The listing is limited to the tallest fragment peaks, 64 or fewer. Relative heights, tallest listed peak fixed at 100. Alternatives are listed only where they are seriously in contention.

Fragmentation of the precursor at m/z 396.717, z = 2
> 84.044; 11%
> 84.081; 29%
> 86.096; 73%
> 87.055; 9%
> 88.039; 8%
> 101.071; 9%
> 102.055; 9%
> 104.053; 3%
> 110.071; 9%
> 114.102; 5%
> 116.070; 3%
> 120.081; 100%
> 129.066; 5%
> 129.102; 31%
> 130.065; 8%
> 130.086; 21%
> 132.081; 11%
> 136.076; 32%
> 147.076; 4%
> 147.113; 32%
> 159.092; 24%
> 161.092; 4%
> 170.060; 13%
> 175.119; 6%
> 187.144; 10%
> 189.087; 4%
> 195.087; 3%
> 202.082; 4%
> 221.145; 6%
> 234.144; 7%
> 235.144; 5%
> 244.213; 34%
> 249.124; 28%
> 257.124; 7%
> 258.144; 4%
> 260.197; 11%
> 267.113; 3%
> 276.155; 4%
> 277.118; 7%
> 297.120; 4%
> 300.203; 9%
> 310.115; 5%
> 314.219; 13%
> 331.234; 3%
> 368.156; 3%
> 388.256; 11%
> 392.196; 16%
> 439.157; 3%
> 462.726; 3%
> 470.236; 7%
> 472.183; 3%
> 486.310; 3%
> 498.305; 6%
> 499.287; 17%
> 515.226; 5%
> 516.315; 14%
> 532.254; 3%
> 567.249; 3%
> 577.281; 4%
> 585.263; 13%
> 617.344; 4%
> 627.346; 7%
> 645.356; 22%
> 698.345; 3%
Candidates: {"FEQGALK": 0.99}
PTMs: none; Calculated mass: 791.4178 Da; Bonds covered: 6 of 6; From protein: non-specific serine/threonine protein kinase (EHI_035500, C4LXY1); Measured neutral mass: 791.419 Da
Peak labels: 147.113 is y(1) +K, 260.197 is y(2) +L, 331.234 is y(3) +A, 388.256 is y(4) +G, 516.315 is y(5) +Q, 645.356 is y(6) +E, 277.118 is b(2) +FE, 129.102 is y(1)-H2O, 130.086 is y(1)-NH3, 499.287 is y(5)-NH3, 627.346 is y(6)-H2O, 515.226 is b(5)-H2O, 249.124 is a(2), 129.066 is GA internal, 257.124 is QGA internal, 84.044 is Imm-E-H2O, 84.081 is Imm-K-NH3, 86.096 is Imm-L/I, 101.071 is Imm-Q, 102.055 is Imm-E, 120.081 is Imm-F

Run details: Sample species: Entamoeba histolytica HM-1:IMSS. Experimental condition: strain: HM-1:IMSS; material: trophozoites; genotype: empty vector (pEhEx-HA mock); treatment: DSP crosslinking; medium: BIS medium; extract: anti-HA co-immunoprecipitation eluate. For digestion, trypsin was used. The instrument in this experiment was Orbitrap Fusion Lumos.